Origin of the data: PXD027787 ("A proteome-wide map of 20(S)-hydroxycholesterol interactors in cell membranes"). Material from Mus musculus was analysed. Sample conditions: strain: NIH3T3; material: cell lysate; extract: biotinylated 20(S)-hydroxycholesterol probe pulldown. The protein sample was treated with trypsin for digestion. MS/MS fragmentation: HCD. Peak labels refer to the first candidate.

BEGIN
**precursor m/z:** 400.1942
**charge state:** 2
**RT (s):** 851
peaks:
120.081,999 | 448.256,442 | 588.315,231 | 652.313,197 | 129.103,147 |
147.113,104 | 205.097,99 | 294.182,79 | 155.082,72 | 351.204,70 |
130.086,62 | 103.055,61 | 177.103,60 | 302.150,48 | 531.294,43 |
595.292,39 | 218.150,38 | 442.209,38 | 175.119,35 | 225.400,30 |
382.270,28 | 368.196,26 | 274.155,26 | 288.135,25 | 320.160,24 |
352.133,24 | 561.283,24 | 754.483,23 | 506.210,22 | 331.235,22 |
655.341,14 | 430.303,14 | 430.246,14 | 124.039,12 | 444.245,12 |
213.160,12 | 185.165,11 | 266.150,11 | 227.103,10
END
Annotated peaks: y1 +K = 147.113, y2 +F = 294.182, y3 +G = 351.204, y4 +P = 448.256, y5 +M(+15.99) = 595.292, y6 +G = 652.313, b2 +FG = 205.097, b3 +M(+15.99) = 352.133, b5 +PG = 506.210, y1-H2O = 129.103, y1-NH3 = 130.086, y4-H2O = 430.246, y5-CH4SO = 531.294, y6-CH4SO = 588.315, b3-CH4SO = 288.135, b5-CH4SO = 442.209, a2 = 177.103, prec-CH4SO++ = 368.196, PG internal = 155.082, PGF internal = 302.150, imm(F) = 120.081
ID: FGM(+15.99)PGFK
Reliability: near certain
PTMs: oxidation on M3
Elemental formula: C38H54N8O9S
Calculated mass: 798.3734 Da
Share of listed intensity explained: 87%
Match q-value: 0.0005
From protein: AHNAK nucleoprotein (Ahnak, E9Q616)
Position in protein: 884-890
Measured neutral mass: 798.374 Da